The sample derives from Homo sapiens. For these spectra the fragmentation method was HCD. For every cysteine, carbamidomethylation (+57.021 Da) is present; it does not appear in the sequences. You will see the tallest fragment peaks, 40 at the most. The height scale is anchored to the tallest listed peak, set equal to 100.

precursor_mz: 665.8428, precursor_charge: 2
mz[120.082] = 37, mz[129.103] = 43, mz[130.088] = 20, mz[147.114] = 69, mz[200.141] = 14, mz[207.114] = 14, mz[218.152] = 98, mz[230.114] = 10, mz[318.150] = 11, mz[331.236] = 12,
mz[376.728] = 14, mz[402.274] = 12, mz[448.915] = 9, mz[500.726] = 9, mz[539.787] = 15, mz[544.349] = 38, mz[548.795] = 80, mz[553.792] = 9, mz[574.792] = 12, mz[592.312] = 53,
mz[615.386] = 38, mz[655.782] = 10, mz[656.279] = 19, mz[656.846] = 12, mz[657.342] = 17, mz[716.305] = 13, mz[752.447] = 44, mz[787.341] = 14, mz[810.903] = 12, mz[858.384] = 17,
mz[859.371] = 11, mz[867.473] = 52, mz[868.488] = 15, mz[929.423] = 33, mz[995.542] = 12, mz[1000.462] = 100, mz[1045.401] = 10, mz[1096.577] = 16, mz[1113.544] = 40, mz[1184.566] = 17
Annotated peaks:
| m/z | ion |
|---|---|
| 120.082 | imm(F) |
| 129.103 | y1-H2O |
| 130.088 | y1-NH3 |
| 147.114 | y1 |
| 200.141 | y2-H2O |
| 207.114 | a2 |
| 218.152 | y2 |
| 230.114 | internal TQ |
| 318.150 | b3-H2O |
| 331.236 | y3 |
| 376.728 | y8^2+ |
| 402.274 | y4 |
| 500.726 | b10^2+ |
| 539.787 | y11-H2O^2+ |
| 544.349 | y6 |
| 548.795 | y11^2+ |
| 592.312 | y12^2+ |
| 615.386 | y7 |
| 656.846 | precursor-H2O^2+ |
| 657.342 | precursor-H2O^2+ 13C |
| 716.305 | b6 |
| 752.447 | y8 |
| 787.341 | b7 |
| 858.384 | b8 |
| 867.473 | y9 |
| 929.423 | b9 |
| 995.542 | y10 |
| 1000.462 | b10 |
| 1096.577 | y11 |
| 1113.544 | b11 |
| 1184.566 | b12 |
Call: FSTQDHAAAAIAK
Reliability: 99%
Modified residues: none | Formula: C58H91N17O19 | Theoretical neutral mass: 1329.6677 Da | Precursor error: +2.5 ppm | Precursor neutral mass: 1329.671 Da